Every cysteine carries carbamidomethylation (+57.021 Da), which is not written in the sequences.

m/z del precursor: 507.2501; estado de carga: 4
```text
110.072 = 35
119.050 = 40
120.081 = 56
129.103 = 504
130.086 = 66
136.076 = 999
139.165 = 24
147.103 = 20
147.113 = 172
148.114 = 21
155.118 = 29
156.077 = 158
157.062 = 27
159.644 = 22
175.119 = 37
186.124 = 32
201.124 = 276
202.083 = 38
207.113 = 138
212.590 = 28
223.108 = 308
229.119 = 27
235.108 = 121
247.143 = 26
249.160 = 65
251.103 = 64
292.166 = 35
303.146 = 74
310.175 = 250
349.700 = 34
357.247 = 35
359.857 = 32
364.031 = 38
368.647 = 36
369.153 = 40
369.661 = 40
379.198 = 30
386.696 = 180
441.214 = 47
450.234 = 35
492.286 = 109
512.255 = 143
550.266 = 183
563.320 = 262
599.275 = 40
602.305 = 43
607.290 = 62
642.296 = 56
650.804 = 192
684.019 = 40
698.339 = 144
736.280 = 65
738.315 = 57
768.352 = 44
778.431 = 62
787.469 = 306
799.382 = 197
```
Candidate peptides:
#1 SYKIAYSNDGKTWAMYK (almost certain)
Modified residues: none | Elemental formula: C93H136N22O27S | Theoretical neutral mass: 2024.9666 Da | Error: +2.3 ppm | Matched intensity: 64% | Bond coverage: 12 of 16 | Stretches of unproven order: S1-Y2, N8-K11
Peak identities:
147.113  y1
310.175  y2
441.214  y3
512.255  y4
698.339  y5
799.382  y6
607.290  y10(2+)
650.804  y11(2+)
251.103  b2
379.198  b3
492.286  b4
563.320  b5
129.103  y1-H2O
130.086  y1-NH3
292.166  y2-H2O
642.296  y11-NH3(2+)
223.108  a2
186.124  GK internal
202.083  SN internal
207.113  AY-CO internal
235.108  AY internal
136.076  imm Y
148.114  y1 13C

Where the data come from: The biological material was derived from Homo sapiens. Proteolytic enzyme: trypsin. The fragmentation method was HCD.